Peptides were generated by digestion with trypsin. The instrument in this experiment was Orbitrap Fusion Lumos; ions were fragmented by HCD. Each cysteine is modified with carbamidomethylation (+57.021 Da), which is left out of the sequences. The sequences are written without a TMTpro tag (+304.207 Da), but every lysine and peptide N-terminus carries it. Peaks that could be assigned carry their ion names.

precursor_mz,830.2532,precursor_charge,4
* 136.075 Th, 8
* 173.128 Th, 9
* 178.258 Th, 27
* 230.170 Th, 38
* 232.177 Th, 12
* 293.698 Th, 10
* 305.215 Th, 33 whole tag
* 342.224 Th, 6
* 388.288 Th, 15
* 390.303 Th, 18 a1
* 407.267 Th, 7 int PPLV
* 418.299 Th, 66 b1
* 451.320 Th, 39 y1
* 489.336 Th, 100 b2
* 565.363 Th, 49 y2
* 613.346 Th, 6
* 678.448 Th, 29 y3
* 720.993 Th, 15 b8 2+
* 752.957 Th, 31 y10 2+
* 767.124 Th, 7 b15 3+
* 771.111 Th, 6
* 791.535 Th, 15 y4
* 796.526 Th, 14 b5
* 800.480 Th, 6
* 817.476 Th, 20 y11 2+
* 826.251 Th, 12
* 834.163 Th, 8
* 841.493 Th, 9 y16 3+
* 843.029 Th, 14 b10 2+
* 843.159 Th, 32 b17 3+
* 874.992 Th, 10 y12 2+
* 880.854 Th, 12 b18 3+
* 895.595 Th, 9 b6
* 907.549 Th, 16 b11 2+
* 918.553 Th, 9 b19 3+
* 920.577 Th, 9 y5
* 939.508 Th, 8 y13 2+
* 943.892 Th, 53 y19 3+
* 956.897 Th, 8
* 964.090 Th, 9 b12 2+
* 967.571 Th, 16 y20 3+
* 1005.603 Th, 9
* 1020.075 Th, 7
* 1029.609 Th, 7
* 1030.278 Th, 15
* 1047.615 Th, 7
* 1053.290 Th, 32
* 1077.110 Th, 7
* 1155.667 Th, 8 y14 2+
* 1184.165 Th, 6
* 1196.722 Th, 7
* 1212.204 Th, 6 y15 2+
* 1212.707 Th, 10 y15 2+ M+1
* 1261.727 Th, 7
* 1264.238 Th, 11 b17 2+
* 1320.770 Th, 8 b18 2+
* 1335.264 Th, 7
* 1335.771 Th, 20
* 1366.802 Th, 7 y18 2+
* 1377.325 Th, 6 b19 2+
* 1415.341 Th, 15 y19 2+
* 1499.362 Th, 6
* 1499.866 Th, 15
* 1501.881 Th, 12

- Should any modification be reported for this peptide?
  No modifications to list.

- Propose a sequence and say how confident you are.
  LAPPLVIKEDEIRESVEIINK
Reliability: confident

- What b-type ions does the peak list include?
  b1, b2, b5, b6, b8, b10, b11, b12, b15, b17, b18 and b19.

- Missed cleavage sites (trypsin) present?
  The sequence shows 2: after K8 and R13.

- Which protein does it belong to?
  Ornithine aminotransferase, mitochondrial (Oat, P29758), residues 414 to 434.

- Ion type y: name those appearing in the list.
  y1, y2, y3, y4, y5, y10, y11, y12, y13, y14, y15, y16, y18, y19 and y20.